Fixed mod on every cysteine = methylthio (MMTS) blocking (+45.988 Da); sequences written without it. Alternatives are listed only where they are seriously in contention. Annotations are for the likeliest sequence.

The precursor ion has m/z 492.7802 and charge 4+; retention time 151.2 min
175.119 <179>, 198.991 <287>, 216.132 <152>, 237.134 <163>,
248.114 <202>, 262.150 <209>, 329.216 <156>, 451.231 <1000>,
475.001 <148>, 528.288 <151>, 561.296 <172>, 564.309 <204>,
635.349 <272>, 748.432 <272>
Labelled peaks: 175.119 = y1; 216.132 = b2; 329.216 = b3; 451.231 = y3; 564.309 = y4; 635.349 = y5
Suggested sequence: SKLPTKPIFSFSALFER
Conf.: 0.90
Calculated monoisotopic mass: 1967.0880 Da
Intensity explained: 55%
Cleavages seen: 6 of 16
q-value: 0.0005
Precursor neutral mass: 1967.092 Da
Residues the ladder does not order: S1-K2, P4-S12, F15-E16

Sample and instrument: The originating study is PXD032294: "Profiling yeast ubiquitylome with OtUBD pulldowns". Derived from Saccharomyces cerevisiae. Sample details: material: whole cell lysate, affinity pulldown eluate; medium: YPD; time: mid-exponential phase. The protease here was trypsin. Acquired on Q Exactive.